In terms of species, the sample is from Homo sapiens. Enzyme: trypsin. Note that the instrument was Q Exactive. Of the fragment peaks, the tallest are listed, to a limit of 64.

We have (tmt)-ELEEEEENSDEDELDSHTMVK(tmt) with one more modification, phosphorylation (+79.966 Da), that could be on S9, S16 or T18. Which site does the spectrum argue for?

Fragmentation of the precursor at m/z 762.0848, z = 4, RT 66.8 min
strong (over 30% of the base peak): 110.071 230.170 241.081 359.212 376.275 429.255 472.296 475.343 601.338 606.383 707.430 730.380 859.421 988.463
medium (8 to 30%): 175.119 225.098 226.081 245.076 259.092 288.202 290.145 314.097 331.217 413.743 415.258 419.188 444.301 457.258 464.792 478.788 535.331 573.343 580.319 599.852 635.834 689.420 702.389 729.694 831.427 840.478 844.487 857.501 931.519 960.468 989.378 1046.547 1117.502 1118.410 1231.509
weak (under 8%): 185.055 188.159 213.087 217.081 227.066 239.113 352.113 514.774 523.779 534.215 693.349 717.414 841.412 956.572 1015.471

It sits on S9: (tmt)-ELEEEEENS(ph)DEDELDSHTMVK(tmt). When tested against y8++ at 580.319, y6 at 931.519 and y7 at 1046.547, the placement at S9 holds and the placement at S16 does not. Compatible with y4 at 707.430, y5 at 844.487 and y6 at 931.519: S9. Not compatible: T18.

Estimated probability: 0.95
What each peak is: 601.338 b3, 707.430 y4, 730.380 b4, 859.421 b5, 376.275 y1, 606.383 y3, 472.296 b2, 359.212 b1, 475.343 y2, 230.170 cleaved tag, 110.071 imm. H, 988.463 b6, 241.081 internal EE-H2O, 702.389 a4, 831.427 a5, 573.343 a3, 225.098 internal SH, 413.743 y5-H2O++, 844.487 y5, 259.092 internal EE, 931.519 y6, 245.076 internal DE, 960.468 a6, 1046.547 y7, 331.217 a1, 1117.502 b7, 444.301 a2, 457.258 y6-H2O++, 635.834 y9-H2O++, 580.319 y8++, 689.420 y4-H2O, 217.081 internal DE-CO, 239.113 internal HT, 523.779 y7++, 227.066 internal DE-H2O, 841.412 b5-H2O, 514.774 y7-H2O++, 693.349 y10-H2O++